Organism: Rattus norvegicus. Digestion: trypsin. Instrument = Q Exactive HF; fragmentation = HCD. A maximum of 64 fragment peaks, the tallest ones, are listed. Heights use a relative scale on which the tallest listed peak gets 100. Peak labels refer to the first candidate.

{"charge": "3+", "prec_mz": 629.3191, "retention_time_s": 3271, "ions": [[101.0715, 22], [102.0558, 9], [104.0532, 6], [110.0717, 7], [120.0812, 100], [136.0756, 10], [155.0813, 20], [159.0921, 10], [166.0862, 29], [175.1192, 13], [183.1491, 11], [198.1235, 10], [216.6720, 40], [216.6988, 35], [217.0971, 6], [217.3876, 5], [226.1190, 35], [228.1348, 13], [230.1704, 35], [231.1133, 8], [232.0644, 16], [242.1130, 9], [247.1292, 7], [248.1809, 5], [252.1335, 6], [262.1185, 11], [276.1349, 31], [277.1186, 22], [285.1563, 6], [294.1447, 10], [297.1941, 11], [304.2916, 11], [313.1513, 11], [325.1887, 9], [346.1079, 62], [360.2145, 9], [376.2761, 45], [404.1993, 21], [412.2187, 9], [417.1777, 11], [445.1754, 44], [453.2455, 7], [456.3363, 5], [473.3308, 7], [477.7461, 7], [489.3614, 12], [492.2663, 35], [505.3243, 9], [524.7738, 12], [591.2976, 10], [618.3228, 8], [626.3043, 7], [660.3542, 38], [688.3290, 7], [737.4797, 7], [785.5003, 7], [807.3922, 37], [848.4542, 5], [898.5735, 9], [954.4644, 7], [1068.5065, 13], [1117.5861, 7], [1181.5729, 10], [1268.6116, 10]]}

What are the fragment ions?
y1 = 166.0862; y2 = 294.1447; y6 = 618.3228; b2 = 492.2663; b4 = 660.3542; b5 = 807.3922; b6 = 954.4644; b7 = 1068.5065; b8 = 1181.5729; b9 = 1268.6116; y2-H2O = 276.1349; y2-NH3 = 277.1186; y7-NH3 = 688.3290; b8-CH4SO = 1117.5861; internal PGA = 226.1190; internal GAV = 228.1348; internal SPG = 242.1130; internal SPGA = 313.1513; internal PGAV = 325.1887; internal NISP = 412.2187; internal PGAVQ = 453.2455; imm. Q = 101.0715; imm. M = 104.0532; imm. F = 120.0812; tag ion = 230.1704

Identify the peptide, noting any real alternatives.
  [+229.1629]-FDPAM[+15.9949]FNISPGAVQF	99%